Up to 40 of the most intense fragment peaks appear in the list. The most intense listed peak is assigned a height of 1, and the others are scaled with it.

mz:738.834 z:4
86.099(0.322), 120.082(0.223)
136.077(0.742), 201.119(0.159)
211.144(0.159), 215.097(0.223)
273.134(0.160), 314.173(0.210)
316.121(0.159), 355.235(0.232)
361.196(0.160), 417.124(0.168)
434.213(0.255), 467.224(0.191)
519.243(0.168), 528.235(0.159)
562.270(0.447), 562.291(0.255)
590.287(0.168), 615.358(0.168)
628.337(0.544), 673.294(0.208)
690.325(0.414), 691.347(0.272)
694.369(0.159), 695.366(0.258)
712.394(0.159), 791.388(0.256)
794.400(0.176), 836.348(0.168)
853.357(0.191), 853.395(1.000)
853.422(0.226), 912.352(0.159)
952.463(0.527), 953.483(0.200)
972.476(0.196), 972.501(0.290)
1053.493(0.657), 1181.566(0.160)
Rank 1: QLIIEDPYYGNDSDFETVYQQC[+57.0215]VR
ID confidence: very likely, 90%
Modifications: carbamidomethylation on C22
Formula: C130H190N32O45S
Theoretical neutral mass: 2951.3284 Da
Bond coverage: 8 of 23
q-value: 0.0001
Measured neutral mass: 2951.307 Da
Peak identities: 434.21 is y3, 562.27 is y4, 690.33 is y5, 853.40 is y6, 952.46 is y7, 355.24 is b3, 712.39 is b6, 972.50 is b8, 273.13 is y4-NH3++, 694.37 is b6-H2O, 695.37 is b6-NH3, 86.10 is L/I immonium, 120.08 is F immonium, 136.08 is Y immonium

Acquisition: Sample species: Homo sapiens. One-shot shotgun proteome profiling of a human induced pluripotent stem cell line without prefractionation, using a long monolithic silica C18 capillary column and a long gradient. Measurements were made in triplicate to build a customised protein database. Recorded for this sample: strain: 201B7 induced pluripotent stem cell line (passage 32); material: cell lysate tryptic digest. Proteins were digested with trypsin. Instrument for these spectra: TripleTOF 5600.